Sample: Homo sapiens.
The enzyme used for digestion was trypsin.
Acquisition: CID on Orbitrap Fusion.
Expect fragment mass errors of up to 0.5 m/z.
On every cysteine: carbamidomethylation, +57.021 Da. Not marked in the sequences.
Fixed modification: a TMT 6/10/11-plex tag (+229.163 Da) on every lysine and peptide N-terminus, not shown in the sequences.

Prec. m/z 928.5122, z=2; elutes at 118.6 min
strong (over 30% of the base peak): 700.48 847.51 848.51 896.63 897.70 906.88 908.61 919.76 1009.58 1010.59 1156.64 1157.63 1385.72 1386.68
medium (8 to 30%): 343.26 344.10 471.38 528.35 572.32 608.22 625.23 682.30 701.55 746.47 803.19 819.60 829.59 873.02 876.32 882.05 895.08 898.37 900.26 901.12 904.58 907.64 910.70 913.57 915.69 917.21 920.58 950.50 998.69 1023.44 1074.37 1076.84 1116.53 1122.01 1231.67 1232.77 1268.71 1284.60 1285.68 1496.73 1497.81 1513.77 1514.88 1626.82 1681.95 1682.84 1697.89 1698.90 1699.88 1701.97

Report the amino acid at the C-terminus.
Arginine, R.

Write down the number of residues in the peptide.
14 residues in total.

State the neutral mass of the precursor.
Neutral mass = 2 × (m/z − 1.00728) = 1855.010 Da.

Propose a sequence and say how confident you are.
LQTQFPSTVSTVYR (0.99)

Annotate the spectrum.
b1 = 343.26, b2 = 471.38, b3 = 572.32, y5 = 625.23, b4 = 700.48, b4 iso1 = 701.55, a5 = 819.60, b5-H2O = 829.59, b5 = 847.51, b5 iso1 = 848.51, precursor-H2O++ = 919.76, y9 = 1009.58, y9 iso1 = 1010.59, y10 = 1156.64, y10 iso1 = 1157.63, b9 = 1231.67, y11 = 1284.60, y11 iso1 = 1285.68, y12 = 1385.72, y12 iso1 = 1386.68, y13-NH3 = 1496.73, y13-NH3 iso1 = 1497.81, y13 = 1513.77, y13 iso1 = 1514.88, b13 = 1681.95

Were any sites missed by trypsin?
No missed cleavages.

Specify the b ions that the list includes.
b1, b2, b3, b4, b5, b9 and b13.

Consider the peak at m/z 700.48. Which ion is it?
Peak m/z 700.48 -> b4: the first 4 residues (LQTQ), charge 1+.